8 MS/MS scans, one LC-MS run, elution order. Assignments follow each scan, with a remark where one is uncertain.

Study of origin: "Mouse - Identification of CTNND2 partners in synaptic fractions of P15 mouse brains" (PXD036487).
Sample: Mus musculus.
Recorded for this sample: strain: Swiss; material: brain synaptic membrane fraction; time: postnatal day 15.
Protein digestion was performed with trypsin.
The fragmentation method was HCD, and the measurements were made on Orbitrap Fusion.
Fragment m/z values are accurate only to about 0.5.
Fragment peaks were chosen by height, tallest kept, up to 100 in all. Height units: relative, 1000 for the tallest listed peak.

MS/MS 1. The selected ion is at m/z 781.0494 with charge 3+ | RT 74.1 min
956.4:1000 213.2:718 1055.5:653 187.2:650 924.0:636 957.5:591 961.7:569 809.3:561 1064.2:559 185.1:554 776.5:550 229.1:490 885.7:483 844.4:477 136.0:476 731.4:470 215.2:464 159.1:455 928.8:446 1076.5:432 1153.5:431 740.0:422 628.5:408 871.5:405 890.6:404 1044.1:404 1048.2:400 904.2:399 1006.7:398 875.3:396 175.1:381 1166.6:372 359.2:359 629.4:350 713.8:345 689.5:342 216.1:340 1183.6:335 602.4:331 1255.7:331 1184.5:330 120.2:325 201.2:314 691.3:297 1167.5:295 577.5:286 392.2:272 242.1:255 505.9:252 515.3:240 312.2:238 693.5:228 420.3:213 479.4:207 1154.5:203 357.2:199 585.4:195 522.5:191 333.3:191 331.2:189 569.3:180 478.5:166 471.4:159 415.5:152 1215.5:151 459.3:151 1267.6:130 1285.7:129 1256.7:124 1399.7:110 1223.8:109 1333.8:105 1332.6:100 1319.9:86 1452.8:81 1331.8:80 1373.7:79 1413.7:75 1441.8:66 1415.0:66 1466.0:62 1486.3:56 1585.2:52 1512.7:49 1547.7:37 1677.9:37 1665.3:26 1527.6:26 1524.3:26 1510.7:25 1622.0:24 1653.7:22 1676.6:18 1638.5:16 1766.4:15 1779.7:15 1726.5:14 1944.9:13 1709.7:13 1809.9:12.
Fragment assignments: 809.3 y7 | 956.4 y8 +F | 478.5 y8^2 | 1055.5 y9 +V | 1183.6 y10 +Q | 1399.7 y12 +CI | 1527.6 y13 +Q | 1064.2 y19^2 | 213.2 b2 +IV | 312.2 b3 +V | 585.4 b6 +ADS | 471.4 b9^2 +NNQ | 522.5 b10^2 +C | 1285.7 b12 +IQ | 691.3 y12-18^2 | 1510.7 y13-17 | 1267.6 b12-18 | 185.1 a2 | 120.2 imm(F) | 957.5 y8+i
Peptide: IVVADSNNQCIQVFSNEGQFK as its M+1 isotope
Conf.: very high, 99%
Neutral mass: 2340.126 Da (M+1 peak)

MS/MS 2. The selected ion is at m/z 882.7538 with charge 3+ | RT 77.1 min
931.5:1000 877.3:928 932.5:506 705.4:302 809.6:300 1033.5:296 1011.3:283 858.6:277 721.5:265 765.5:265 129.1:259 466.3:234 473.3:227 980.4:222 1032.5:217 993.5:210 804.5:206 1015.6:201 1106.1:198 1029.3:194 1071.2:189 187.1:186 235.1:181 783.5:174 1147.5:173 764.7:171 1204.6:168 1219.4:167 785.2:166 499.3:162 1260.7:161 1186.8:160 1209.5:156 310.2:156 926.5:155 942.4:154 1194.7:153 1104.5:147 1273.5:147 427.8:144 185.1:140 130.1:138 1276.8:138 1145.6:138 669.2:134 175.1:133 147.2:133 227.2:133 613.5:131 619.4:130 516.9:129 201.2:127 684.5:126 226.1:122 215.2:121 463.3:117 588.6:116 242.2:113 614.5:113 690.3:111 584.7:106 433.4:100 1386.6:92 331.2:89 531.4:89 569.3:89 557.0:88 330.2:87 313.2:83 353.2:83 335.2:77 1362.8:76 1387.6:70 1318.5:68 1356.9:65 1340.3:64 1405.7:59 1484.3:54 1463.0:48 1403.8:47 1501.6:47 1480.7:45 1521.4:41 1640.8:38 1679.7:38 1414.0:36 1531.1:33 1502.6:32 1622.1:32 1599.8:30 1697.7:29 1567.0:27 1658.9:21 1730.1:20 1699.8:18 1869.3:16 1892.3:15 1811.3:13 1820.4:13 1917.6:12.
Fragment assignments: 147.2 y1 +K | 310.2 y2 +Y | 705.4 y7 | 353.2 y7^2 | 931.5 y9 +PE | 1032.5 y10 +T | 516.9 y10^2 | 1145.6 y11 +L | 1260.7 y12 +D | 942.4 b10 | 1029.3 b11 +S | 1273.5 b13 +PF | 1386.6 b14 +L | 1501.6 b15 +D | 858.6 b17^2 +LT | 1599.8 y15-18 | 588.6 b13-98^2 | 1403.8 b15-98 | 1697.7 b17-18 | 466.3 b11-98^2 or y9^2 | 809.6 y15^2 or b17-98^2 | 1011.3 b11-18 or b20-18^2 | 932.5 y9+i | 1387.6 b14+i | 1502.6 b15+i
Peptide: RVSGGSGS[+79.9663]SSSPFLDLTPEPGAAVYK
Conf.: low, 40%
Other possibilities: RVSGGS[+79.9663]GSSSSPFLDLTPEPGAAVYK - very low, 15%; RVSGGSGSS[+79.9663]SSPFLDLTPEPGAAVYK - very low, 15%; RVS[+79.9663]GGSGSSSSPFLDLTPEPGAAVYK - very low, 10%
These differ only in where the modification sits.
Neutral mass: 2645.240 Da

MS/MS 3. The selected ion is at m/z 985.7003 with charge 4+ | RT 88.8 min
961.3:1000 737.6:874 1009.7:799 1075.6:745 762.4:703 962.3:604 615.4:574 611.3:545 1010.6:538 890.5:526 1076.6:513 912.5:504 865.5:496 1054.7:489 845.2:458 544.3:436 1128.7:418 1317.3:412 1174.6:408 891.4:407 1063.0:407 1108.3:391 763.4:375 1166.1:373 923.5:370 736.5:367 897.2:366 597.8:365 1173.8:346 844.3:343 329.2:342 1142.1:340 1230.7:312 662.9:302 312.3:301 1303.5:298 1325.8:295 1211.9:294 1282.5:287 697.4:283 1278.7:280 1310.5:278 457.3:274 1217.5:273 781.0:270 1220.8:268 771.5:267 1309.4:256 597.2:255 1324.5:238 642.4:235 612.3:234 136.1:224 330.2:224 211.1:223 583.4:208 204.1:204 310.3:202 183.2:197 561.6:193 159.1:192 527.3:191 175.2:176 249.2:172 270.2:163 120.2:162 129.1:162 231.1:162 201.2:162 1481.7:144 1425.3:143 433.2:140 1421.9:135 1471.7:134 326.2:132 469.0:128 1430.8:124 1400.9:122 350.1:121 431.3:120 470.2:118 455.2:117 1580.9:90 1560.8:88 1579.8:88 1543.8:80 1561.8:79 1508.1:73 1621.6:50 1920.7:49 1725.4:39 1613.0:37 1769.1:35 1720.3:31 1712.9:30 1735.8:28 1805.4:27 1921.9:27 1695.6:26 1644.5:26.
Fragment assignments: 175.2 y1 +R | 329.2 y3 +GP | 457.3 y4 +Q | 544.3 y5 +S | 615.4 y6 +A | 762.4 y7 +F | 890.5 y8 +Q | 1075.6 y10 +NA | 1174.6 y11 +V | 611.3 b5 | 469.0 b8^2 +PPM | 1324.5 b11 +EQM | 662.9 b11^2 | 1471.7 b12 +F | 736.5 b12^2 | 897.2 b15^2 +SFS | 1317.3 b23^2 | 1805.4 b32^2 | 527.3 y5-17 | 431.3 b4-17 | 1579.8 b28-18^2 | 961.3 y18^2 or b16^2 | 1009.7 y19^2 or b17^2 | 120.2 imm(F) | 136.1 imm(Y) | 612.3 b5+i | 763.4 y7+i | 1076.6 y10+i
Peptide: AYRGYPPMEQMFSFSQPSVNEDAMVNAQFASQGPR as its M+2 isotope
Conf.: high, 85%
Other possibilities: AYRGYPPMEQMFSFSQPSVN[+0.9840]EDAMVNAQFASQGPR as its M+1 isotope - very low, 10%
A deamidated peptide is hard to tell from a heavier isotope of the unmodified one.
Neutral mass: 3938.772 Da (M+2 peak)

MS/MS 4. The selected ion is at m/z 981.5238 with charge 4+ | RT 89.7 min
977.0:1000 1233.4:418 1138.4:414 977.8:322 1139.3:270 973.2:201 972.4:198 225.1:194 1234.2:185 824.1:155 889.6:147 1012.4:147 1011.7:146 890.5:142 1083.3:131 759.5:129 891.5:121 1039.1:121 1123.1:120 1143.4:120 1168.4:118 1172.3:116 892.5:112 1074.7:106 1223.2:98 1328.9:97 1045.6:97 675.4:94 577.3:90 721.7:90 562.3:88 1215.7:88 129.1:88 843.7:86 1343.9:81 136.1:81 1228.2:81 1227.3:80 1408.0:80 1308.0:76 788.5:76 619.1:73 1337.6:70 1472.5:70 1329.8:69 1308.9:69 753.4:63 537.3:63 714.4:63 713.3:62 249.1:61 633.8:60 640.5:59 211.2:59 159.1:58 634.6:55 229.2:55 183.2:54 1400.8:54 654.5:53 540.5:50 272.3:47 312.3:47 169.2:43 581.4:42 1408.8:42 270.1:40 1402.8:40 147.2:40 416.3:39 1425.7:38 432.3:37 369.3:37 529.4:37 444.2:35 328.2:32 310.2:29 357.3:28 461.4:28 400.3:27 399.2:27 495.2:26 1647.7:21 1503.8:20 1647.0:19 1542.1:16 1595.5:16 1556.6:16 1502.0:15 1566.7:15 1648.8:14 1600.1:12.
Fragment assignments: 147.2 y1 +K | 461.4 y4 +NAE | 562.3 y5 +T | 675.4 y6 +L | 788.5 y7 +L | 889.6 y8 +T | 1074.7 y10 +NA | 581.4 y11^2 +S | 1647.0 y16 | 824.1 y16^2 | 1408.0 y27^2 | 1233.4 y35^3 | 225.1 b2 +SH | 312.3 b3 +S | 540.5 b5 +DI | 753.4 b7 +VN | 619.1 b11^2 | 654.5 b12^2 +A | 721.7 b20^3 | 1138.4 b21^2 +I | 759.5 b21^3 | 1337.6 b25^2 | 1011.7 b29^3 | 1045.6 b30^3 +T | 1083.3 b31^3 +L | 129.1 y1-18 | 444.2 y4-17 | 977.0 precursor-18^4
Peptide: SHSDIVNLIKEAGNTVTLRIIPGDESSNATLLTNAEK as its M+2 isotope
Conf.: high, 95%
Neutral mass: 3922.066 Da (M+2 peak)

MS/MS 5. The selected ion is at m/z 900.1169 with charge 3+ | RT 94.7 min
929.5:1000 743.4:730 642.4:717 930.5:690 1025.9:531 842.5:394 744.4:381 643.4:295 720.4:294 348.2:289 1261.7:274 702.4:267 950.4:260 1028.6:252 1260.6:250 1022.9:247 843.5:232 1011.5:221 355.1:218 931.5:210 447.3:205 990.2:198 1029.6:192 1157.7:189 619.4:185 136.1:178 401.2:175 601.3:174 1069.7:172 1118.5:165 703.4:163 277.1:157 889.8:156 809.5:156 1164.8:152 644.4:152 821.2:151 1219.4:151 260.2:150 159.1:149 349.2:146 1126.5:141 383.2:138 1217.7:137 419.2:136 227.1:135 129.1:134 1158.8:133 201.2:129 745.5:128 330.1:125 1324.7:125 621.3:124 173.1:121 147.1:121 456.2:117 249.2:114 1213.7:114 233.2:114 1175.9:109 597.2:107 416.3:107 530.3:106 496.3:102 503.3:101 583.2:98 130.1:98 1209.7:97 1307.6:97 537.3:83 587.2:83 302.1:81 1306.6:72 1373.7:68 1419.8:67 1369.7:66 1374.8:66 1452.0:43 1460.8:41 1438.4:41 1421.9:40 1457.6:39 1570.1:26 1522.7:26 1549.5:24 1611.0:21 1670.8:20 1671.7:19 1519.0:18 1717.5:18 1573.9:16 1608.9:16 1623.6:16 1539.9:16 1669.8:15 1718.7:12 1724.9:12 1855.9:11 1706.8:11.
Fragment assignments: 147.1 y1 +K | 260.2 y2 +I | 416.3 y4 +GV | 642.4 y6 +PE | 743.4 y7 +T | 842.5 y8 +V | 929.5 y9 +S | 1028.6 y10 +V | 1157.7 y11 +E | 1260.6 y12 +C | 1373.7 y13 +L | 1460.8 y14 +S | 1126.5 y21^2 | 1175.9 y22^2 +V | 277.1 b2 +EF | 348.2 b3 +A | 447.3 b4 +V | 619.4 b6 +TA | 720.4 b7 +T | 1324.7 b12 | 1669.8 b15 +LCE | 1855.9 b17 +VS | 129.1 y1-18 | 330.1 b3-18 | 530.3 b5-18 | 601.3 b6-18 | 702.4 b7-18 | 1306.6 b12-18 | 1307.6 b12-17 | 1419.8 b13-18 | 1522.7 b14-18 | 249.2 a2 | 419.2 a4 | 136.1 imm(Y) | 643.4 y6+i | 744.4 y7+i | 843.5 y8+i | 930.5 y9+i | 1029.6 y10+i | 1158.8 y11+i | 1374.8 y13+i
Peptide: EFAVTATPEQYSLCEVSVTPEGVIK as its M+1 isotope
Conf.: very high, 99%
Neutral mass: 2697.329 Da (M+1 peak)

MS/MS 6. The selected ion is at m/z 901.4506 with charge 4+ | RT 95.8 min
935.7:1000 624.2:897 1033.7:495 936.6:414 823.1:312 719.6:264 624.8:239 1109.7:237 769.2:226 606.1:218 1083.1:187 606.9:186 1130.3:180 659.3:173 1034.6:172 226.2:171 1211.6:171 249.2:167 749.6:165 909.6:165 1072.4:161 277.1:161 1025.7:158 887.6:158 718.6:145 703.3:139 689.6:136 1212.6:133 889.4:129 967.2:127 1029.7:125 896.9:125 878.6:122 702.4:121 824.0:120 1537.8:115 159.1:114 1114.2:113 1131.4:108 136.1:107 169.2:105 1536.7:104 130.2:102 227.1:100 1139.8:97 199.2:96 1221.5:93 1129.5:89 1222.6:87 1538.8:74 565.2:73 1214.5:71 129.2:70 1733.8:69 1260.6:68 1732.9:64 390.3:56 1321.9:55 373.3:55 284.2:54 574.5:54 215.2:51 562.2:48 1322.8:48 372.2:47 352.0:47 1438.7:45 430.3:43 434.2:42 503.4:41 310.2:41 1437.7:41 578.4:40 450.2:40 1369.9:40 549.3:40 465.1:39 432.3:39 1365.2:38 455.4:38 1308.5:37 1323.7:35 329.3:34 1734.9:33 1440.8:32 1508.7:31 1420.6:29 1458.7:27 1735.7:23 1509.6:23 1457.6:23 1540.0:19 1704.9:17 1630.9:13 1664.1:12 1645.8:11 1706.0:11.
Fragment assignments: 450.2 y3 +FQR | 565.2 y4 +D | 702.4 y5 +H | 1211.6 y10 | 1440.8 y13 +GGD | 749.6 y14^2 +G | 823.1 y15^2 +F | 935.7 y17^2 +PQ | 624.2 y17^3 | 1033.7 y19^2 +PV | 689.6 y19^3 | 1083.1 y20^2 +V | 277.1 b2 +IY | 390.3 b3 +L | 1437.7 b11 | 719.6 b11^2 | 1536.7 b12 +V | 769.2 b12^2 | 1732.9 b14 +PV | 432.3 y3-18 | 1308.5 y11-18 | 372.2 b3-18 | 1129.5 b20-18^2 | 249.2 a2 | 1508.7 a12 | 606.1 b9^2 or y10^2 | 896.9 precursor-18^4 | 136.1 imm(Y) | 1212.6 y10+i | 1438.7 b11+i | 1537.8 b12+i | 1733.8 b14+i
Peptide: IYLEENYERINVPVPQFGGGDPADIIHDFQR as its M+1 isotope
Conf.: very high, 98%
Neutral mass: 3601.773 Da (M+1 peak)

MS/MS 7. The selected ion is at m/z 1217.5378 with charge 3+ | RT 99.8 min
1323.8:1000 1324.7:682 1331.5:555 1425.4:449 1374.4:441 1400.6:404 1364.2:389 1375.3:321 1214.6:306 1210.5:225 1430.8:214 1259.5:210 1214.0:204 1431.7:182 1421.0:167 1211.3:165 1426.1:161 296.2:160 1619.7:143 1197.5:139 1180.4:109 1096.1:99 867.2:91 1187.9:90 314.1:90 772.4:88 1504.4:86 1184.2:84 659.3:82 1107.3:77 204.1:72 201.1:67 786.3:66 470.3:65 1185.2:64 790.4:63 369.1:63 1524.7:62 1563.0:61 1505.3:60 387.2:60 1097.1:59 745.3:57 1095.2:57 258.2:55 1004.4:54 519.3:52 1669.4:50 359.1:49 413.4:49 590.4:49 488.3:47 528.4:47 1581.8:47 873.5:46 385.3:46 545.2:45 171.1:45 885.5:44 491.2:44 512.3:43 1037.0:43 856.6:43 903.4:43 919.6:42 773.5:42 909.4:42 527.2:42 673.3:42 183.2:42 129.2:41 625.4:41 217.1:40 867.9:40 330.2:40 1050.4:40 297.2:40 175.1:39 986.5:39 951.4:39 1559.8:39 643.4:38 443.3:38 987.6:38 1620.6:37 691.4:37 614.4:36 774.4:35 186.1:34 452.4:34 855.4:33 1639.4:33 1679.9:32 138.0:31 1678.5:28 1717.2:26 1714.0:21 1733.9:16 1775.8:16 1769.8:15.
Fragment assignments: 175.1 y1 +R | 909.4 y8 | 1769.8 y15 | 1096.1 y18^2 +YEE | 1210.5 y20^2 +ND | 1323.8 y22^2 +PE | 1374.4 y23^2 +T | 1430.8 y24^2 +L | 1504.4 y25^2 +F | 201.1 b2 +LS | 314.1 b3 +I | 413.4 b4 +V | 528.4 b5 +D | 643.4 b6 +D | 790.4 b7 +F | 903.4 b8 +L | 183.2 b2-18 | 296.2 b3-18 | 772.4 b7-18 | 986.5 b9-18 | 1733.9 b15-18 | 773.5 b7-18+i
Peptide: LSIVDDFLTPENDYEEMSFHDDQGSFVTNER as its M+1 isotope
Conf.: moderate, 80%
Other possibilities: LSIVDDFLTPEN[+0.9840]DYEEMSFHDDQGSFVTNER - very low, 10%
A deamidated peptide is hard to tell from a heavier isotope of the unmodified one.
Neutral mass: 3649.592 Da (M+1 peak)

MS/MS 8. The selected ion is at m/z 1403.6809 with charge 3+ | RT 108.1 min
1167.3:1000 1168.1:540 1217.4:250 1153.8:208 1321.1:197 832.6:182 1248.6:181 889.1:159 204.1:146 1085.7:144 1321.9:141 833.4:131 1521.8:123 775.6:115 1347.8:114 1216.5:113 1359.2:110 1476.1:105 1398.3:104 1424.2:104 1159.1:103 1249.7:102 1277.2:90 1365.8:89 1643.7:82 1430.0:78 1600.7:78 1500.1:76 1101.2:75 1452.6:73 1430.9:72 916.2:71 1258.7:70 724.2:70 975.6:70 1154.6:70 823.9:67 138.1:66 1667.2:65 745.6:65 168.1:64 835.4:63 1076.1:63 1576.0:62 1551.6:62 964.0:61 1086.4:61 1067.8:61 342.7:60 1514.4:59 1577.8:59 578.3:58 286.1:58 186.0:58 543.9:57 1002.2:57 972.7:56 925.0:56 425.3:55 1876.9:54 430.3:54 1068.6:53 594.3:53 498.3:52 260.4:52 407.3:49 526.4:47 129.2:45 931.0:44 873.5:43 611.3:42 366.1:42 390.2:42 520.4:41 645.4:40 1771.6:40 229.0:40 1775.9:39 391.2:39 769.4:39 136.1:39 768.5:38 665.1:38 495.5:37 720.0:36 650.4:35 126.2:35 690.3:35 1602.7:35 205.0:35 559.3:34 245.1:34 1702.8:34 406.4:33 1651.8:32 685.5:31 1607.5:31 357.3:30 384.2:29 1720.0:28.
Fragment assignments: 430.3 y4 | 559.3 y5 +E | 1248.6 y11 | 1347.8 y12 +V | 975.6 y17^2 | 1167.3 y22^2 | 1216.5 y23^2 +V | 1476.1 y27^2 | 286.1 b3 +AVD | 498.3 b5 +PD | 645.4 b6 +F | 775.6 b14^2 | 832.6 b15^2 +N | 889.1 b16^2 +I | 129.2 y1-18 | 1321.1 y25-18^2 | 1365.8 b26-18^2 | 136.1 imm(Y) | 1249.7 y11+i
Peptide: AVDPDFGKNAEIEYNIVPGDGGNLFDIVTDEDTQEGIIK as its M+1 isotope
Conf.: moderate, 80%
Other possibilities: AVDPDFGKN[+0.9840]AEIEYNIVPGDGGNLFDIVTDEDTQEGIIK - very low, 10%
A deamidated peptide is hard to tell from a heavier isotope of the unmodified one.
Neutral mass: 4208.021 Da (M+1 peak)